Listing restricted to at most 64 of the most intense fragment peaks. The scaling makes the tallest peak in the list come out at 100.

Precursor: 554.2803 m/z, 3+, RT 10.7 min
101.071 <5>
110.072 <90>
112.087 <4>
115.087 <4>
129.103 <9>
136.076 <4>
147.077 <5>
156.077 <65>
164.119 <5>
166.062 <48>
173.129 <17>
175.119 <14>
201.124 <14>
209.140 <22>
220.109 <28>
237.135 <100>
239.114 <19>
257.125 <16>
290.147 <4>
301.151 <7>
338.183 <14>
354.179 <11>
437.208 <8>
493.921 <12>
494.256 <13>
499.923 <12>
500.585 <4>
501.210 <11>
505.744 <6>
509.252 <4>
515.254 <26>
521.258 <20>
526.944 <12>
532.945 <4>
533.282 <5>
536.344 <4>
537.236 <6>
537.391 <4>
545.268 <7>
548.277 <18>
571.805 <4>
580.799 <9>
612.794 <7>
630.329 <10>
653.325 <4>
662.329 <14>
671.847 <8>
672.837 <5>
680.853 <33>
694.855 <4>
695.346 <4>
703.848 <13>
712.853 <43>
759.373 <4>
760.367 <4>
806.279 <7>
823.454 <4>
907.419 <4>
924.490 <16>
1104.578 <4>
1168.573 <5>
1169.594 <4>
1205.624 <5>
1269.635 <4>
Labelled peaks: 156.077 y(1) +H; 257.125 y(2) +T; 501.210 y(4) +PM[Oxidation]; 505.744 y(8)²⁺; 612.794 y(10)²⁺ +VD; 662.329 y(11)²⁺ +V; 712.853 y(12)²⁺ +T; 521.258 y(13)³⁺ +H; 237.135 b(2) +VH; 338.183 b(3) +T; 239.114 y(2)-H2O; 580.799 y(10)-CH4SO²⁺; 630.329 y(11)-CH4SO²⁺; 653.325 y(11)-H2O²⁺; 680.853 y(12)-CH4SO²⁺; 703.848 y(12)-H2O²⁺; 571.805 b(10)-H2O²⁺; 209.140 a(2); 532.945 prec-CH4SO³⁺; 548.277 prec-H2O³⁺; 173.129 internal TV-CO; 201.124 internal TV; 354.179 internal PQQ; 101.071 immonium Q; 110.072 immonium H; 112.087 immonium R-NH3; 533.282 prec-CH4SO³⁺ M+1
Leading candidate: VHTVVDRPQQPM[Oxidation]TH
Confidence: very strong
Alternatives: n/a
Modifications: oxidation on M12 | Elemental formula: C70H113N23O22S | Theoretical neutral mass: 1659.8151 Da | Intensity explained: 64% | Protein match: BAG family molecular chaperone regulator 3 (BAG3, O95817) | Location: 295-308

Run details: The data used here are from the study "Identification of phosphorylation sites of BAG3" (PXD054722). Taxonomy: Homo sapiens. Sample details: strain: HEK293; material: cells; genotype: BAG3-FLAG + CaMKIIβ(D-S)-Myc overexpression; extract: anti-FLAG immunoprecipitate, BAG3 gel band, trypsin digest. Digestion protease: trypsin. Instrument: Q Exactive, HCD.